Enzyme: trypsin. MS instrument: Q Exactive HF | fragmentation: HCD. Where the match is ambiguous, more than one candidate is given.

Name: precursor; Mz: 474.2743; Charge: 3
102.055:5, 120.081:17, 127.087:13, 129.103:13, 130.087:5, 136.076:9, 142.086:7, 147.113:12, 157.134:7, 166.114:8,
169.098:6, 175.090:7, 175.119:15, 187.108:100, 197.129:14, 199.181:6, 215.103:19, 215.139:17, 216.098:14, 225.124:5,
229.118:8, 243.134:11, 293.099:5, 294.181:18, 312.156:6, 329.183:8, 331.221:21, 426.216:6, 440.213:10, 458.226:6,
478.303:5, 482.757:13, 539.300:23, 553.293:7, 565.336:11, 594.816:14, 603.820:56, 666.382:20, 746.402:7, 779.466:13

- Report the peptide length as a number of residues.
  13 residues long.

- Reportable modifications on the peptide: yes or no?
  No reportable modification.

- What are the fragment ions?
  y(1) at 147.113; y(2) at 294.181; y(4) at 478.303; y(5) at 565.336; y(6) at 666.382; y(7) at 779.466; b(2) at 243.134; b(4) at 458.226; y(1)-18 at 129.103; y(1)-17 at 130.087; b(2)-18 at 225.124; b(3)-18 at 312.156; b(4)-18 at 440.213; b(5)-18 at 553.293; a(1) at 102.055; a(2) at 215.139; internal-LSQ at 329.183; immonium F at 120.081

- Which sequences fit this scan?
  * ELSQLALTSAIFK: 0.99

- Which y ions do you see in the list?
  y1, y2, y4, y5, y6 and y7.